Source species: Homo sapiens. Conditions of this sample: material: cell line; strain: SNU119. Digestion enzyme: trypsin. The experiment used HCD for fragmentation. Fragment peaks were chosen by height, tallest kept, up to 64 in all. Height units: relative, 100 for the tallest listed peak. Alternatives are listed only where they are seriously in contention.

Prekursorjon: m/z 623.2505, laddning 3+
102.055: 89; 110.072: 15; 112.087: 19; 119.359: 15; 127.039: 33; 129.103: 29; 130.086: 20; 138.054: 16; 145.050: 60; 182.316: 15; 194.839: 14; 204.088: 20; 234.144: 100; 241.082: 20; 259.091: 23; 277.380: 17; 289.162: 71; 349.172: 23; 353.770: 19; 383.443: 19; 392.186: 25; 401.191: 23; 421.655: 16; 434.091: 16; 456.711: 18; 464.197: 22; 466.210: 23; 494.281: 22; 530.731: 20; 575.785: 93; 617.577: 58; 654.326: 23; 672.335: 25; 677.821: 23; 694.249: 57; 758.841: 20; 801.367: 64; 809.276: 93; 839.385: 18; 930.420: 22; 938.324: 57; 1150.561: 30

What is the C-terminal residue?
Lysine [K].

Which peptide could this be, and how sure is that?
RKEEEEEEDDDDDSK 99%

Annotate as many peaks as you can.
y2 234.144, y3 349.172, y4 464.197, y6 694.249, y7 809.276, y8 938.324, b5 672.335, b6 801.367, b6++ 401.191, b7 930.420, y1-H2O 129.103, y1-NH3 130.086, b5-H2O 654.326, b6-H2O++ 392.186, b7-H2O++ 456.711, parent-NH3+++ 617.577, EE-H2O internal 241.082, EE internal 259.091, immonium E 102.055, immonium R-NH3 112.087